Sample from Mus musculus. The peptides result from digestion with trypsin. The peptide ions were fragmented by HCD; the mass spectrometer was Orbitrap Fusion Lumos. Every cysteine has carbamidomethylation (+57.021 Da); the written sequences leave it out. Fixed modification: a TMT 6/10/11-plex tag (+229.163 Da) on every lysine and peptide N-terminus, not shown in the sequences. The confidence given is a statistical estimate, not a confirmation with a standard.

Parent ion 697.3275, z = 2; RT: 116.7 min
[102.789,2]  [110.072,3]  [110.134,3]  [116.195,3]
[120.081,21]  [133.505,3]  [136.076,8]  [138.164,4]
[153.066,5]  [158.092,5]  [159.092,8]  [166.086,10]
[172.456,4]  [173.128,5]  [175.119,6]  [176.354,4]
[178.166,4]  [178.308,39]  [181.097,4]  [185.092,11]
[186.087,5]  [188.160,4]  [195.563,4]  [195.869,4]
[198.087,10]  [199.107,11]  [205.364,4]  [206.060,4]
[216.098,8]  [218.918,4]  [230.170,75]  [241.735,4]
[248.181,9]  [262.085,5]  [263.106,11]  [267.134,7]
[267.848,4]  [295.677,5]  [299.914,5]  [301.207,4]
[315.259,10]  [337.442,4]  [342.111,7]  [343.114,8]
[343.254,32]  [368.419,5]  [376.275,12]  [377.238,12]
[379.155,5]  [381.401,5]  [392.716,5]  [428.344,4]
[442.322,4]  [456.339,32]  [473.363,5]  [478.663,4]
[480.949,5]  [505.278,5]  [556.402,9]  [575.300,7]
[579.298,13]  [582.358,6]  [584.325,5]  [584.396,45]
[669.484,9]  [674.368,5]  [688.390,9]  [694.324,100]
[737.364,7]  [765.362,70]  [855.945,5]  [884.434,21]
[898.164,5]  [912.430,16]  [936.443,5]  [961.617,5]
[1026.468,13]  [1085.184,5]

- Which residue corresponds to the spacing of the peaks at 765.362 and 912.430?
  A residue mass of 147.068, that of phenylalanine (F), matches the observed gap of 147.068.

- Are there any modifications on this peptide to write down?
  No.

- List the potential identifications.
  - FSDDAFNTTF (confidence 99%)

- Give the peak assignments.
  120.081 (imm F), 166.086 (y(1)), 230.170 (intact tag), 267.134 (y(2)), 377.238 (b(1)), 579.298 (b(3)), 694.324 (b(4)), 737.364 (a(5)), 765.362 (b(5)), 884.434 (a(6)), 912.430 (b(6)), 1026.468 (b(7))

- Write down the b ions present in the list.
  b1, b3, b4, b5, b6 and b7.

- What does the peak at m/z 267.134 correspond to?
  mz=267.134; ion=y(2); description=the last 2 residues (TF), charge 1+

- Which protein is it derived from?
  Ras-related protein Rab-10 (Rab10, P61027), residues 29 to 38.

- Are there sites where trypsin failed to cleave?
  It has none.